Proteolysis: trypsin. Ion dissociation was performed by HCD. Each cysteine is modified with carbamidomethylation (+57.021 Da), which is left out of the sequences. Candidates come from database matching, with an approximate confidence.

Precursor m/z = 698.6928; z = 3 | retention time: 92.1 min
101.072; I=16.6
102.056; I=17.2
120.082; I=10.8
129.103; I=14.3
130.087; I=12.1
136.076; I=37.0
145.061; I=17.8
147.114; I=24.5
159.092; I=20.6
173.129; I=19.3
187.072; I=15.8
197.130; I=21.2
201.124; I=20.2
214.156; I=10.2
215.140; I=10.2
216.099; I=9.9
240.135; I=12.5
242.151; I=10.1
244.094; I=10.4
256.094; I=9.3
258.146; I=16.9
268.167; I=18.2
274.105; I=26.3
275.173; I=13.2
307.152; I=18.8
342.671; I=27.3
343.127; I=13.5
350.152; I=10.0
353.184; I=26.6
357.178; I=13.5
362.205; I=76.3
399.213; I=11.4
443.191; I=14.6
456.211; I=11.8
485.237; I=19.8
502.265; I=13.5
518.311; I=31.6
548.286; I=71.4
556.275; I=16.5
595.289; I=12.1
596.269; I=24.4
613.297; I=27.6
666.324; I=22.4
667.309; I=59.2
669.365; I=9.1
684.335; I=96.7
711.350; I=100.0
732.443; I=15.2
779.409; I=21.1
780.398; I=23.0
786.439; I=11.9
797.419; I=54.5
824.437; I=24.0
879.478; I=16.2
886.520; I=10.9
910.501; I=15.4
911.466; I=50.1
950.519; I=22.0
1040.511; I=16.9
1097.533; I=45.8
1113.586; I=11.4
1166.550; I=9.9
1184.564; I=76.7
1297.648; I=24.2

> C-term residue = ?
Lysine, symbol K.

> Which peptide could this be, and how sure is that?
  QLDQQAIISGESIYWSQK (near certain)

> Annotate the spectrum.
147.114: y1
275.173: y2
362.205: y3
548.286: y4
711.350: y5
824.437: y6
911.466: y7
1040.511: y8
1097.533: y9
1184.564: y10
1297.648: y11
242.151: b2
357.178: b3
485.237: b4
613.297: b5
684.335: b6
797.419: b7
910.501: b8
129.103: y1-H2O
130.087: y1-NH3
258.146: y2-NH3
1166.550: y10-H2O
595.289: b5-H2O
596.269: b5-NH3
666.324: b6-H2O
667.309: b6-NH3
779.409: b7-H2O
780.398: b7-NH3
101.072: a1
214.156: a2
145.061: internal SG
173.129: internal IS-CO
187.072: internal GE
201.124: internal IS
216.099: internal SQ
244.094: internal DQ
256.094: internal SGE-H2O
274.105: internal SGE
350.152: internal YW
443.191: internal DQQA
102.056: E immonium
136.076: Y immonium
159.092: W immonium

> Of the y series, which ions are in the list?
y1, y2, y3, y4, y5, y6, y7, y8, y9, y10 and y11.

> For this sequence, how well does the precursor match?
theoretical_mz=698.6883; error=+6.5 ppm.